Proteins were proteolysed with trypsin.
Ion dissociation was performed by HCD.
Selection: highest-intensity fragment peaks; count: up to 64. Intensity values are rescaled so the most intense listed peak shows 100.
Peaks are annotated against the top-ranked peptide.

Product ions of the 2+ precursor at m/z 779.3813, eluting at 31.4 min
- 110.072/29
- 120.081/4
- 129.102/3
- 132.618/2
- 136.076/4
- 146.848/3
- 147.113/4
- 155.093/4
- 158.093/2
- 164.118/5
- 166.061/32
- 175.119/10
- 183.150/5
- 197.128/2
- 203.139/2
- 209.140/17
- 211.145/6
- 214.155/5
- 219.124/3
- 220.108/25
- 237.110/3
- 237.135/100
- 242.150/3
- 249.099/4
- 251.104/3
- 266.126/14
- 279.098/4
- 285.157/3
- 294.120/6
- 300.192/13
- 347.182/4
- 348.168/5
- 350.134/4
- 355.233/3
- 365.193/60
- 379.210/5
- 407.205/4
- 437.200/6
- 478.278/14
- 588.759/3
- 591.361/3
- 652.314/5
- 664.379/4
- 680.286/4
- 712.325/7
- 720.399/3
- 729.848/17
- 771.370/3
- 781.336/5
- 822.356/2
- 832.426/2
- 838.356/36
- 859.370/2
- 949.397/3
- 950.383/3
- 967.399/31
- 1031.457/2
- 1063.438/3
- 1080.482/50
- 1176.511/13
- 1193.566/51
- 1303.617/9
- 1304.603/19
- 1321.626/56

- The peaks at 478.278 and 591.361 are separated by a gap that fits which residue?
  Gap of 113.083 observed, consistent with residue mass 113.084 for leucine or isoleucine (L/I).

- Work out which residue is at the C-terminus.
  Arginine, symbol R.

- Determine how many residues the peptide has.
  13 residues in total.

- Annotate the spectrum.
  Imm-H	110.07
y_1-NH3+	158.09
y_1+	175.12
a_2+	209.14
int(QI-CO)	214.16
b_2-H2O+	219.12
b_2+	237.14
int(QI)	242.15
int(HQ)	266.13
b_3-H2O+	347.18
b_3-NH3+	348.17
int(QIL)	355.23
b_3+	365.19
int(HQI)	379.21
y_3+	437.20
b_4+	478.28
b_5+	591.36
y_11-H2O++	652.31
y_5+	680.29
b_6+	720.40
y_12++	729.85
y_6+	781.34
y_7+	838.36
y_8+	967.40
y_9+	1080.48
y_10+	1193.57
y_11-H2O+	1303.62
y_11-NH3+	1304.60
y_11+	1321.63

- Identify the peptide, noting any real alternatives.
  VHQILEGTNEMMR (near certain, 99%)

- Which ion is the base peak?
  That peak, m/z 237.135, is b_2+: the first 2 residues (VH), charge 1+.

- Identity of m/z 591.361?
  At m/z 591.361: b_5+, corresponding to the first 5 residues (VHQIL), charge 1+.

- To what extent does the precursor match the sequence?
  Calculated m/z 779.3792 implies an error of +2.6 ppm.

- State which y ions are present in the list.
  y1, y3, y5, y6, y7, y8, y9, y10, y11 and y12.